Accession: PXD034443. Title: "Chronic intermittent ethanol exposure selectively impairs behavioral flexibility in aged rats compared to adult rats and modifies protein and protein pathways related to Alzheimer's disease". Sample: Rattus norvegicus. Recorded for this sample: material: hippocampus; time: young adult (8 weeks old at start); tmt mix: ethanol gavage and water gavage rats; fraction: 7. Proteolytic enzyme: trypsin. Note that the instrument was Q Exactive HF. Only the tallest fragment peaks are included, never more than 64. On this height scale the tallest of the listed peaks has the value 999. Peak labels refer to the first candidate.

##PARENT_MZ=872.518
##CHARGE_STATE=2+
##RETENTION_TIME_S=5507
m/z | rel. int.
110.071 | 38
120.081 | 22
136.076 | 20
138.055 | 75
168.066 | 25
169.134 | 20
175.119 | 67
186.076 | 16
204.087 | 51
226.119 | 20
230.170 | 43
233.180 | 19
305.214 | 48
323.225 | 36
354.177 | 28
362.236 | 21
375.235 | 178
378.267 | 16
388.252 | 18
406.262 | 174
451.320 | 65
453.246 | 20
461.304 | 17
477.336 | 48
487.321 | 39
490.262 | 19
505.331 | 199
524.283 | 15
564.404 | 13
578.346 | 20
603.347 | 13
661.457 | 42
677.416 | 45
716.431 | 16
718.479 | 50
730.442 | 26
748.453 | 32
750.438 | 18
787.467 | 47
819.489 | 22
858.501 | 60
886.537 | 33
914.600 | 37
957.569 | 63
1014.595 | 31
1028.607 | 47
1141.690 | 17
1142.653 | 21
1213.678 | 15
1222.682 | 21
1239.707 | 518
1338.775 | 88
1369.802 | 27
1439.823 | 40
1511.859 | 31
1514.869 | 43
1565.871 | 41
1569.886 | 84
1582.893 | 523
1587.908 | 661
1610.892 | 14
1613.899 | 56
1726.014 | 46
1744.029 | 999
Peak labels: y1 +R (175.119), y3 +SL (375.235), y4 +D (490.262), y5 +L (603.347), y6 +L (716.431), y7 +A (787.467), y8 +V (886.537), y9 +Q (1014.595), y10 +Q (1142.653), y11 +P (1239.707), y12 +V (1338.775), b1 +(tmtpro)-T (406.262), b2 +V (505.331), b4 +PQ (730.442), b5 +Q (858.501), b6 +V (957.569), b7 +A (1028.607), b8 +L (1141.690), b10 +LD (1369.802), y11-NH3 (1222.682), b2-H2O (487.321), a1 (378.267), a2 (477.336), precursor (1744.029), int(PQQ) (354.177), int(VPQQ) (453.246), int(PQQVA) (524.283), cleaved tag (305.214)
Proposed peptides:
- (tmtpro)-TVPQQVALLDSLR (almost certain)
Modifications: a TMTpro tag on the N-terminus | Theoretical neutral mass: 1743.0215 Da | Cleavages seen: 11 of 12 | Stretches of unproven order: S11-L12